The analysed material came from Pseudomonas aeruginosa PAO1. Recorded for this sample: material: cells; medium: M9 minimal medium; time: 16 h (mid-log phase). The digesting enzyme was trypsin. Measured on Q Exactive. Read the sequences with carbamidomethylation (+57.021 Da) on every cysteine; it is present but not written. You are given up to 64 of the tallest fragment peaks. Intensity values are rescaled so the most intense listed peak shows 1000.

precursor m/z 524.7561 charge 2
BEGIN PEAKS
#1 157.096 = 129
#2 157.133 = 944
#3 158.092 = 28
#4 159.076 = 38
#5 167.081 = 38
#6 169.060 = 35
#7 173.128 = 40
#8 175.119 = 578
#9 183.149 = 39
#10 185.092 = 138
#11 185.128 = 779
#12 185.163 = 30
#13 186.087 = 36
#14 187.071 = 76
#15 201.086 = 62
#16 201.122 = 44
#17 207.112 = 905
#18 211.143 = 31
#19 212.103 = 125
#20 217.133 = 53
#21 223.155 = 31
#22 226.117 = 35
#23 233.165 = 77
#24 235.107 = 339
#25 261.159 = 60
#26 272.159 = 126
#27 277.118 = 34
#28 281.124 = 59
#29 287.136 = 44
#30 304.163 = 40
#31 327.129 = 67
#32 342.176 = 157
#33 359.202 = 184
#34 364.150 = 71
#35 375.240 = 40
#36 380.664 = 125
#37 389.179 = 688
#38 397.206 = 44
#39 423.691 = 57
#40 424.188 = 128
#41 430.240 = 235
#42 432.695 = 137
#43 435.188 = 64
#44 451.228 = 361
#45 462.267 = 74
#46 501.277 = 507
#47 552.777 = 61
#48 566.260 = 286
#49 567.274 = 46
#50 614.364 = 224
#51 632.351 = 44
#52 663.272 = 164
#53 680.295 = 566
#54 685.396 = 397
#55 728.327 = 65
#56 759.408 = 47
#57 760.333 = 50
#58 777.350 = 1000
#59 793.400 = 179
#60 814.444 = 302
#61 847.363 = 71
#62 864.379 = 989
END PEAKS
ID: ALSPNDFER (0.99)
Modifications: none; Formula: C45H69N13O16; Theoretical neutral mass: 1047.4985 Da; Share of listed intensity explained: 62%; Bond coverage: 7 of 8; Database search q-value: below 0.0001; Protein's organism: Pseudomonas aeruginosa; Precursor neutral mass: 1047.498 Da
Peak identities: 157.096 int. SP-CO; 157.133 a2+; 158.092 y1-NH3+; 167.081 int. SP-H2O; 173.128 int. LS-CO; 175.119 y1+; 185.092 int. SP; 185.128 b2+; 201.122 int. LS; 212.103 int. PN; 272.159 b3+; 277.118 int. FE; 287.136 y2-NH3+; 304.163 y2+; 327.129 int. PND; 380.664 y6-NH3++; 389.179 y6++; 423.691 y7-H2O++; 432.695 y7++; 451.228 y3+; 566.260 y4+; 663.272 y5-NH3+; 680.295 y5+; 728.327 b7-NH3+; 777.350 y6+; 847.363 y7-NH3+; 864.379 y7+